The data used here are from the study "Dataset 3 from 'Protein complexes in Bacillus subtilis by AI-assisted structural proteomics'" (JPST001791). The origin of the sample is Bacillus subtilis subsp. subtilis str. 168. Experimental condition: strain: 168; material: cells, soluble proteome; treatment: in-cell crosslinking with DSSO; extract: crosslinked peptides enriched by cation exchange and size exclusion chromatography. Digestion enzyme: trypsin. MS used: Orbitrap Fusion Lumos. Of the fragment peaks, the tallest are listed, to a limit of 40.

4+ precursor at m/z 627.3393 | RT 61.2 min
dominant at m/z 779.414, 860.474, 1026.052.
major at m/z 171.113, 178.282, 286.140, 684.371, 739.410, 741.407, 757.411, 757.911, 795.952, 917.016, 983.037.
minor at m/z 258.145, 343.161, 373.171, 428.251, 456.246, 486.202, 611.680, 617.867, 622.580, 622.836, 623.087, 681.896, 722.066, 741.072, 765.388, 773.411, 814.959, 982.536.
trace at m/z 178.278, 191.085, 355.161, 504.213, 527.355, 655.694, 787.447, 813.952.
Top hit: GIDGISMIELDQTDVVRHPLVAK (99%)
Mods: none
Monoisotopic mass: 2505.3261 Da
Precursor error: +0.8 ppm
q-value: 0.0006
Observed mass: 2505.328 Da
Assigned peaks: 779.414 [y21+++], 1026.052 [y18++], 860.474 [y15++], 684.371 [y18+++], 917.016 [y16++], 795.952 [y14++], 739.410 [y13++], 171.113 [b2+], 286.140 [b3+], 741.407 [y20+++ M+1], 983.037 [y17++ M+1], 982.536 [y17++], 622.836 [parent-H2O++++], 611.680 [y16+++], 681.896 [y12++], 741.072 [y20+++], 343.161 [b4+], 428.251 [a5+], 456.246 [b5+], 623.087 [parent-NH3++++], 258.145 [a3+], 617.867 [y11++], 722.066 [y19+++], 373.171 [internal-DGIS], 527.355 [y5+]